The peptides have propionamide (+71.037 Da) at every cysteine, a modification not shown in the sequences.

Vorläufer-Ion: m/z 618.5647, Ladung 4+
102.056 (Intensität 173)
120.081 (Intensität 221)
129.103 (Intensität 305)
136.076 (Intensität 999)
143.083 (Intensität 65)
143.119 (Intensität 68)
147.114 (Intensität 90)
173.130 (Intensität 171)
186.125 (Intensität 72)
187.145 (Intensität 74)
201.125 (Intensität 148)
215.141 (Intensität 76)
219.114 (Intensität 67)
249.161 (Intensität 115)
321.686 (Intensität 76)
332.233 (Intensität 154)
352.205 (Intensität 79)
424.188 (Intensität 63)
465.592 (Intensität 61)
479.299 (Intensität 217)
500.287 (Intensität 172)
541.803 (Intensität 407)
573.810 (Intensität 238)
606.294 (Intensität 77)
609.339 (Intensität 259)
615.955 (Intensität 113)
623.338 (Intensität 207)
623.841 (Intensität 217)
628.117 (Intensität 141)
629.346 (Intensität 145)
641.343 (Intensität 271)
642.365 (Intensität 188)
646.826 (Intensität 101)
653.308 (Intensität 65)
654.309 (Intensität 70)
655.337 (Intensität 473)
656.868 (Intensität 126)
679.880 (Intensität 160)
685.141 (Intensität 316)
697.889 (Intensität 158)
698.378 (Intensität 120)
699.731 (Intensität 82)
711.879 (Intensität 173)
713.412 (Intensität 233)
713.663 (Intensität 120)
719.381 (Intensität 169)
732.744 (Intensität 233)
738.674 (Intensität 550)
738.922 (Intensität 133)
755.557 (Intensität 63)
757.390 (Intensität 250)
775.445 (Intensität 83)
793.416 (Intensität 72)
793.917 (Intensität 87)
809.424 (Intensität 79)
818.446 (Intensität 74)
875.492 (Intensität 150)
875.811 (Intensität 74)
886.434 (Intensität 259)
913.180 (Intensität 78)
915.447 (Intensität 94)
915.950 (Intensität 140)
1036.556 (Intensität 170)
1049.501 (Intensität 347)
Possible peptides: {"RPLFDKELM[+15.9949]YIYEDYFGKK": "99%"}
Modifications: oxidation on M9; Elemental formula: C117H171N25O32S; Monoisotopic mass: 2470.2243 Da; Share of listed intensity explained: 46%; Bond coverage: 12 of 18; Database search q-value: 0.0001; From protein: Homocitrate synthase NifV (SAMN02745219_02409, A0A1M6IT90); Location: 370-388; Order not fixed by the main ion series: R1-F4, K6-L8, G17-K18
What each peak is: y_1 = 147.11; y_3 = 332.23; y_4 = 479.30; y_5 = 642.37; y_5^2 = 321.69; y_6 = 757.39; y_7 = 886.43; y_8 = 1049.50; y_15^3 = 653.31; b_5 = 629.35; b_8^2 = 500.29; b_9^2 = 573.81; b_10^2 = 655.34; b_11^2 = 711.88; b_12^2 = 793.42; b_14^2 = 915.45; y_1-H2O = 129.10; b_10-NH3^2 = 646.83; Imm-E = 102.06; Imm-F = 120.08; Imm-Y = 136.08; b_12^2 iso1 = 793.92; b_14^2 iso1 = 915.95

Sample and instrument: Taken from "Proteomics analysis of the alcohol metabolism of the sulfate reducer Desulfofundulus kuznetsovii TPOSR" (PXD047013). The biological material was derived from Desulfofundulus sp. TPOSR. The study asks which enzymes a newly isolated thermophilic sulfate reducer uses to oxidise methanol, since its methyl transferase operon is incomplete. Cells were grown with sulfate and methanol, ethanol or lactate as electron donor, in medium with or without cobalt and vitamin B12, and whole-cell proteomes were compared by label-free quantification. Sample conditions: strain: TPOSR (DSM 110707); genome: GCF_011393055.1; material: cells; treatment: lactate (20 mM) as electron donor; time: mid-exponential phase. The enzyme used for digestion was trypsin. The instrument was Orbitrap Exploris 480, and the fragmentation method was HCD.